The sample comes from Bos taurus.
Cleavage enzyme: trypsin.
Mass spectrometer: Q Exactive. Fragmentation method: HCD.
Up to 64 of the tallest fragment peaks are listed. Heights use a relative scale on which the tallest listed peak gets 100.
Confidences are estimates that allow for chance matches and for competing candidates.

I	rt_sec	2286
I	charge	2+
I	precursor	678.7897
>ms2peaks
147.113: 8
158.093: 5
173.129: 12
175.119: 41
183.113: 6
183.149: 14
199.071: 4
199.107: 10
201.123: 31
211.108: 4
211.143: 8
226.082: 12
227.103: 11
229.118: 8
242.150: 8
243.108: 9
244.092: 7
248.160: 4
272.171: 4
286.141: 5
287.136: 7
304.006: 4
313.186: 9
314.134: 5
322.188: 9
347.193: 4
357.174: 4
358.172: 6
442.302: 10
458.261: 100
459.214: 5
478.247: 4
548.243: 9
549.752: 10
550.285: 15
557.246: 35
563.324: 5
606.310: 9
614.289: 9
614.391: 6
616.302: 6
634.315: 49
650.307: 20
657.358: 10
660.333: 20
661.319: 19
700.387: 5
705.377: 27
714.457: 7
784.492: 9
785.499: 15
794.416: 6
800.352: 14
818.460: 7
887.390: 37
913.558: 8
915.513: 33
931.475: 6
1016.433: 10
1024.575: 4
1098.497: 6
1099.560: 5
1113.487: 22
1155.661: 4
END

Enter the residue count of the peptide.
11 residues long.

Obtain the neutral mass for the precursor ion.
The calculation (m/z − 1.00728) × 2 returns 1355.565 Da.

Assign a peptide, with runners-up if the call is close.
ENPESGEYEFR, probability 99%

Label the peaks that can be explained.
- 175.12: y1
- 322.19: y2
- 614.29: y4
- 800.35: y6
- 887.39: y7
- 1016.43: y8
- 1113.49: y9
- 557.25: y9(2+)
- 244.09: b2
- 158.09: y1-NH3
- 548.24: y9-H2O(2+)
- 226.08: b2-H2O
- 314.13: internal-PES

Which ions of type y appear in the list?
y1, y2, y4, y6, y7, y8 and y9.